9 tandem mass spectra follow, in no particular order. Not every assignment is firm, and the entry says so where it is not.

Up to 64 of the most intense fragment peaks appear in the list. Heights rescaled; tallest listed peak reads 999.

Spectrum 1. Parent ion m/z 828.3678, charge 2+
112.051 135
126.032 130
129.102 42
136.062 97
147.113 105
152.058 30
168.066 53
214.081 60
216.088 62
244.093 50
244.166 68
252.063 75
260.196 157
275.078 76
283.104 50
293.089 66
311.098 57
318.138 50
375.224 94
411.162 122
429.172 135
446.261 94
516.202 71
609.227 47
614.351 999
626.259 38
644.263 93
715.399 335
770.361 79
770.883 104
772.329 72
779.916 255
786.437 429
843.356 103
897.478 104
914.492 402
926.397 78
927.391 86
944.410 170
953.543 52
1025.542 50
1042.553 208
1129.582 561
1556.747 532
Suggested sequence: GSS(ph)SQSQQATPAADLK [0.45]; else GSSS(ph)QSQQATPAADLK [0.30]; else GS(ph)SSQSQQATPAADLK [0.20]
Species: Exaiptasia diaphana
Neutral mass: 1654.721 Da
Peak labels (best match): 147.11 y(1) | 260.20 y(2) | 375.22 y(3) | 446.26 y(4) | 614.35 y(6) | 715.40 y(7) | 786.44 y(8) | 914.49 y(9) | 1042.55 y(10) | 1129.58 y(11) | 129.10 y(1)-H2O | 214.08 b(3)-H3PO4 | 429.17 b(5)-H3PO4 | 516.20 b(6)-H3PO4 | 644.26 b(7)-H3PO4 | 772.33 b(8)-H3PO4 | 843.36 b(9)-H3PO4 | 944.41 b(10)-H3PO4

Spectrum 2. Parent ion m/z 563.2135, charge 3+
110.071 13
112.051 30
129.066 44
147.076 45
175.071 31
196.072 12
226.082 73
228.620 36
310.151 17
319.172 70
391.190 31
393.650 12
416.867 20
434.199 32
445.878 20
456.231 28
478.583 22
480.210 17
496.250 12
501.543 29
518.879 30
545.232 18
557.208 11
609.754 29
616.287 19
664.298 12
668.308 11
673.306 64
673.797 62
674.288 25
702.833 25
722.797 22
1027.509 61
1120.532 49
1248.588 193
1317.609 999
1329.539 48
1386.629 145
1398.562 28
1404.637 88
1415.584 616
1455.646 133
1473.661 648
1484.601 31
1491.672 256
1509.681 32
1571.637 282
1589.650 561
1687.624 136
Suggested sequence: SSS(ph)QERFS(ph)YHGSR [0.50]; else S(ph)SSQERFS(ph)YHGSR [0.35]; else SS(ph)SQERFS(ph)YHGSR [0.10]
Species: Exaiptasia diaphana
Neutral mass: 1686.619 Da
Peak labels (best match): 319.17 y(3) | 456.23 y(4) | 228.62 y(4)++ | 310.15 y(5)++ | 393.65 y(6)++ | 545.23 y(8)++ | 609.75 y(9)++ | 175.07 b(2) | 496.25 y(8)-H3PO4++ | 1120.53 y(9)-H3PO4 | 1248.59 y(10)-H3PO4 | 1329.54 y(10)-NH3 | 1415.58 y(11)-H3PO4 | 147.08 a(2) | 557.21 prec-H2O+++ | 1687.62 prec | 110.07 immonium H

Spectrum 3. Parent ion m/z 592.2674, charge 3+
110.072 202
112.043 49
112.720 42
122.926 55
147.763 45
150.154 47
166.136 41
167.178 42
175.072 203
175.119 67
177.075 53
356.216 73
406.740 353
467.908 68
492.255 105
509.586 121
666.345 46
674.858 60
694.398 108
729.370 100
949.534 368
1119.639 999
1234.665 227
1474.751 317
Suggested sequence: DSGS(ph)NDGLHTPSRPVR [0.55]; else DS(ph)GSNDGLHTPSRPVR [0.45]
Neutral mass: 1773.780 Da
Peak labels (best match): 175.12 y(1) | 356.22 y(6)++ | 406.74 y(7)++ | 949.53 y(8) | 1119.64 y(10) | 1234.67 y(11) | 674.86 y(12)++ | 694.40 y(6)-NH3 | 666.35 y(12)-NH3++ | 1474.75 y(14)-H3PO4 | 175.07 a(2) | 110.07 immonium H

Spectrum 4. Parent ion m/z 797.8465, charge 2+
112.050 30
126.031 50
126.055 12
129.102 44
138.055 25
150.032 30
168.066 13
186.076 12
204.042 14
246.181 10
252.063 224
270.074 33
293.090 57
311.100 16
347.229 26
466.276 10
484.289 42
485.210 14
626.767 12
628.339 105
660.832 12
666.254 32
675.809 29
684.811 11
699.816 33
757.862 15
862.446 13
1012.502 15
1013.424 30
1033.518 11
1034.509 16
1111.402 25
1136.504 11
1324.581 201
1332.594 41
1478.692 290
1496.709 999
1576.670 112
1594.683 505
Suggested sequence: DRSGS(ph)GNELDHTVK [0.50]; else DRS(ph)GSGNELDHTVK [0.35]
Neutral mass: 1593.678 Da
Peak labels (best match): 246.18 y(2) | 347.23 y(3) | 484.29 y(4) | 1012.50 y(9) | 1111.40 b(10) | 129.10 y(1)-H2O | 466.28 y(4)-H2O | 485.21 b(5)-H3PO4 | 1013.42 b(10)-H3PO4 | 666.25 b(12)-H2O++ | 675.81 b(13)-H3PO4++ | 1594.68 prec

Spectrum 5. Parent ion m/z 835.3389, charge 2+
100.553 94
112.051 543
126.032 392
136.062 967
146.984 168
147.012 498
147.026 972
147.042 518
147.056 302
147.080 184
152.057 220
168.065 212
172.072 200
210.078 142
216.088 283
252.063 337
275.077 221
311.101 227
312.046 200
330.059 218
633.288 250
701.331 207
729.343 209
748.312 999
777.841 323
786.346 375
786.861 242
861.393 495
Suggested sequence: NGLS(ph)DNQIDEEAER [0.90]
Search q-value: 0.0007
Species: Exaiptasia diaphana
Neutral mass: 1668.663 Da
Peak labels: 633.29 y(5) | 748.31 y(6) | 861.39 y(7) | 172.07 b(2) | 786.35 prec-H3PO4++

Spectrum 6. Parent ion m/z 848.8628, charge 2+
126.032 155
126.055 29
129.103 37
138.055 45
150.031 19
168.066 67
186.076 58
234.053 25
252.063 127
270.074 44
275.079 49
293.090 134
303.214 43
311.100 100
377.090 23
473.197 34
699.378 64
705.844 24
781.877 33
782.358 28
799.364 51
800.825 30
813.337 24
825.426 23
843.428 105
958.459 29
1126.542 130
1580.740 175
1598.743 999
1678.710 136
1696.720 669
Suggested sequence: STGSAS(ph)PADGSPSPDRK [0.55]; else STGS(ph)ASPADGSPSPDRK [0.20]; else S(ph)TGSASPADGSPSPDRK [0.15]
Species: Exaiptasia diaphana
Neutral mass: 1695.711 Da
Peak labels (best match): 303.21 y(2) | 699.38 y(6) | 843.43 y(8) | 958.46 y(9) | 1126.54 y(11) | 129.10 y(1)-H2O | 825.43 y(8)-H2O | 473.20 b(6)-H3PO4 | 813.34 b(10)-H3PO4 | 1696.72 prec

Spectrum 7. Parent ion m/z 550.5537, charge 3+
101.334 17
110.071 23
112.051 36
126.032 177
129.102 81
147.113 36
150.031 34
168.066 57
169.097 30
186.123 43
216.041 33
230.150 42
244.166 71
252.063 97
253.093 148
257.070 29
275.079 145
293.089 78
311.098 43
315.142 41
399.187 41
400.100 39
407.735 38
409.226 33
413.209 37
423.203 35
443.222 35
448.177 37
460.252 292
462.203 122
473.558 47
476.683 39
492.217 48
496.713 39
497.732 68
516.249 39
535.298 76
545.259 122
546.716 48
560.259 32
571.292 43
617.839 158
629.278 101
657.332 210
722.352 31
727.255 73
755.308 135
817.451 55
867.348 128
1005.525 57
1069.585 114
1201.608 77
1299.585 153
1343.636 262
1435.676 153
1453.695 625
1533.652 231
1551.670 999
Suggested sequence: DHGIHS(ph)PAGAS(ph)PSTR [0.99]
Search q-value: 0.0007
Species: Exaiptasia diaphana
Neutral mass: 1648.639 Da
Peak labels: 460.25 y(4) | 755.31 y(7) | 462.20 y(9)++ | 253.09 b(2) | 423.20 b(4) | 560.26 b(5) | 727.26 b(6) | 448.18 b(8)++ | 476.68 b(9)++ | 443.22 y(4)-NH3 | 657.33 y(7)-H3PO4 | 413.21 y(9)-H3PO4++ | 496.71 y(10)-H3PO4++ | 1299.59 y(13)-H3PO4 | 629.28 b(6)-H3PO4 | 315.14 b(6)-H3PO4++ | 399.19 b(8)-H3PO4++ | 546.72 b(11)-H3PO4++ | 110.07 immonium H

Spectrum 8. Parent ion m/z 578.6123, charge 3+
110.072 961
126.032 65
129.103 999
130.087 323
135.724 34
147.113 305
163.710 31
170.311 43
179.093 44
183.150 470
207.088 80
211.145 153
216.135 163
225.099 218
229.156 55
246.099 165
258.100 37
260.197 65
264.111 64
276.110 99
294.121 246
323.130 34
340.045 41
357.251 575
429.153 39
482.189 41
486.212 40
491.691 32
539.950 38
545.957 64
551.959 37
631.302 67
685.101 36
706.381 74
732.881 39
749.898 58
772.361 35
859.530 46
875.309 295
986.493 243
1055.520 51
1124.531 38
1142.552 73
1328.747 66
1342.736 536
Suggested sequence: HSS(ph)PRDDVTSSKPIK [0.99]
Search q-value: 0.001
Species: Exaiptasia diaphana
Neutral mass: 1732.815 Da
Peak labels: 147.11 y(1) | 260.20 y(2) | 357.25 y(3) | 859.53 y(8) | 1342.74 y(12) | 225.10 b(2) | 323.13 b(5)++ | 875.31 b(7) | 129.10 y(1)-H2O | 130.09 y(1)-NH3 | 706.38 y(13)-H3PO4++ | 749.90 y(14)-H3PO4++ | 207.09 b(2)-H2O | 294.12 b(3)-H3PO4 | 429.15 b(7)-H2O++ | 545.96 prec-H3PO4+++ | 183.15 int. PI-CO | 211.15 int. PI | 216.14 int. SK | 110.07 immonium H

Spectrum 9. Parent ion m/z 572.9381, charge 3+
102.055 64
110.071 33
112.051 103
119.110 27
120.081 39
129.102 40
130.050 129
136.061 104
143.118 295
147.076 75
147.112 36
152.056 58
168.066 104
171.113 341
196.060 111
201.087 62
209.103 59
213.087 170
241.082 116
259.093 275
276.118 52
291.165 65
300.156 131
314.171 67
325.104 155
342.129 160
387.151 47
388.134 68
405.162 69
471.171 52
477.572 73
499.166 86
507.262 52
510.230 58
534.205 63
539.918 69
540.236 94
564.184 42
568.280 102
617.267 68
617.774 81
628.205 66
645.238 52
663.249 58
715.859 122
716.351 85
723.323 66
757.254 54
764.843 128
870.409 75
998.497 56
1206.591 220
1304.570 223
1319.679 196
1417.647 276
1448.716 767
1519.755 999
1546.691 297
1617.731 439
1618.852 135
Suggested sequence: VAEIAHKFS(ph)FSEGSK [0.55]; else VAEIAHKFSFS(ph)EGSK [0.35]
Neutral mass: 1715.792 Da
Peak labels (best match): 147.11 y(1) | 291.17 y(3) | 617.27 y(10)++ | 1304.57 y(11) | 1417.65 y(12) | 1546.69 y(13) | 1617.73 y(14) | 539.92 y(14)+++ | 171.11 b(2) | 300.16 b(3) | 129.10 y(1)-H2O | 723.32 y(7)-H3PO4 | 870.41 y(8)-H3PO4 | 998.50 y(9)-H3PO4 | 568.28 y(10)-H3PO4++ | 1206.59 y(11)-H3PO4 | 1319.68 y(12)-H3PO4 | 1448.72 y(13)-H3PO4 | 764.84 y(13)-H2O++ | 1519.76 y(14)-H3PO4 | 143.12 a(2) | 201.09 int. AE | 209.10 int. AH | 314.17 int. AEI | 102.06 immonium E | 110.07 immonium H | 120.08 immonium F | 617.77 y(10)++ iso1

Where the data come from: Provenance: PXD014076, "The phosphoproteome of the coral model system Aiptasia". The sample was taken from Exaiptasia diaphana. Phosphoproteomics of the sea anemone Aiptasia comparing aposymbiotic (symbiont-free) and symbiotic anemones. Protease used: trypsin. Fragments with a clear isotope pattern were recalculated as singly charged ions.